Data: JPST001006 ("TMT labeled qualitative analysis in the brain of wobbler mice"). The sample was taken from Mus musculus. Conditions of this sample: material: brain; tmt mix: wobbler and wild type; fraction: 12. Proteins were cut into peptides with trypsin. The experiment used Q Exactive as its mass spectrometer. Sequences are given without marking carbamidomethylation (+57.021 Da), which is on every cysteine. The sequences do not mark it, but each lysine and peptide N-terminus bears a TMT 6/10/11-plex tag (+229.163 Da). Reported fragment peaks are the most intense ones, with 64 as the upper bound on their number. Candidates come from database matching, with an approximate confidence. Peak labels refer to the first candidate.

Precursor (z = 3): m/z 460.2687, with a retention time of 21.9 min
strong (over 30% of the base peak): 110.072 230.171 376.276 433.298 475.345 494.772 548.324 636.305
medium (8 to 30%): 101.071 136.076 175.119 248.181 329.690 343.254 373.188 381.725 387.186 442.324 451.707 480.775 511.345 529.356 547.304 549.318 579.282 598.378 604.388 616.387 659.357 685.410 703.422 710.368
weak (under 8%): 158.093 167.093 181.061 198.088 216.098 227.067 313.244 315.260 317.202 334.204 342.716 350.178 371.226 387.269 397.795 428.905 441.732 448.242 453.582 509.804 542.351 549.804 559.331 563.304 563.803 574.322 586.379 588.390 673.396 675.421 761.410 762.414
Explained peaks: 376.276 is y1, 433.298 is y2, 548.324 is y3, 343.254 is b1, 442.324 is b2, 529.356 is b3, 616.387 is b4, 703.422 is b5, 659.357 is y4-NH3, 329.690 is y4-H2O(2+), 511.345 is b3-H2O, 598.378 is b4-H2O, 685.410 is b5-H2O, 315.260 is a1, 588.390 is a4, 675.421 is a5, 101.071 is Q immonium, 230.171 is whole tag
Peptide: IVSSSQDGK
How sure: 0.99
PTMs: only the fixed ones | Chemical formula: C53[13C]8H105N13[15N]2O20 | Monoisotopic mass: 1377.7869 Da | Bonds covered: 8 of 8 | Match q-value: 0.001 | Protein: Guanine nucleotide-binding protein subunit beta-5 (Gnb5, P62881) | Taxon: Mus musculus | Measured neutral mass: 1377.784 Da | Order not fixed by the main ion series: none